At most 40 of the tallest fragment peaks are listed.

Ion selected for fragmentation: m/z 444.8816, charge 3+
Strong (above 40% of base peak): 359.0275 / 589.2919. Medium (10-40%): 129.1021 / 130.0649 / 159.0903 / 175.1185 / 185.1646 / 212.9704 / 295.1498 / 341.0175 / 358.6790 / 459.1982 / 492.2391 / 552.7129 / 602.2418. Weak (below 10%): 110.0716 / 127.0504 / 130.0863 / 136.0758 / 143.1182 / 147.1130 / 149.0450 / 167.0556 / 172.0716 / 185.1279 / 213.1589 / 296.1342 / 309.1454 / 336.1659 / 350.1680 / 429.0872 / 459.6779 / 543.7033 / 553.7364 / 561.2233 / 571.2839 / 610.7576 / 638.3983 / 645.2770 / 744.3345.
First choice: GTHYWVPSTER [near certain, 99%]
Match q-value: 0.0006
From protein: Acyl-coenzyme A thioesterase 8 (ACOT8, F6RWU6)
Residues: 41-51
Organism: Bos taurus
Order not shown by the fragments: G1-H3, S8-E10
Interpreted peaks: {"H immonium": 110.0716, "Y immonium": 136.0758, "W immonium": 159.0903, "y1": 175.1185, "y5²⁺": 295.1498, "b3": 296.1342, "b4": 459.1982, "y4": 492.2391, "y5-H2O": 571.2839, "y5": 589.2919, "b5": 645.2770}

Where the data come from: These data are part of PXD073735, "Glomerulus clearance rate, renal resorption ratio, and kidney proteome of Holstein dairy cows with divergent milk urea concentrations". Sample origin: Bos taurus. Sample details: strain: German Holstein; material: kidney cortex and medulla; medium: total mixed ration, 15% crude protein. The protease here was trypsin. Instrument used: Q Exactive HF.